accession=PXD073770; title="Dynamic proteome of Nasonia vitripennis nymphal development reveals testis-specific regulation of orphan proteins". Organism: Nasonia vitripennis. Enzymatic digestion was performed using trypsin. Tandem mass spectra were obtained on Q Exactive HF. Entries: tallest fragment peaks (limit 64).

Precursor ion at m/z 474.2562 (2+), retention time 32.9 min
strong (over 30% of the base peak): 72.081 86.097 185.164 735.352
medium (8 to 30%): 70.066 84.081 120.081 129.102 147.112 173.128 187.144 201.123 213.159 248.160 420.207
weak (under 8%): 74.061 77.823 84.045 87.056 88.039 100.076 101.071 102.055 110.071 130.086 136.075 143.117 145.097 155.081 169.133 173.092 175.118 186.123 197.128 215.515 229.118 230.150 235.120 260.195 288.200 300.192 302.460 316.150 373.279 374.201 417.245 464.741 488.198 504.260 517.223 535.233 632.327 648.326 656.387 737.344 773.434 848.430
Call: VISLDGDTK - 99%
Mods: none
Elemental formula: C40H70N10O16
Monoisotopic mass: 946.4971 Da
Precursor error: +0.8 ppm
Share of listed intensity explained: 79%
Source protein: transketolase (100115215, A0A7M7G1J0)
Measured neutral mass: 946.498 Da
Fragment ions:
72.081	imm(V)
74.061	imm(T)
84.081	imm(K-NH3)
86.097	imm(L/I)
88.039	imm(D)
129.102	y1-H2O
130.086	y1-NH3
147.112	y1
173.128	internal IS-CO
185.164	a2
201.123	internal IS
213.159	b2
229.118	internal LD
230.150	y2-H2O
248.160	y2
300.192	b3
316.150	y6-NH3²⁺
420.207	y4
517.223	y5-H2O
535.233	y5
648.326	y6
735.352	y7
848.430	y8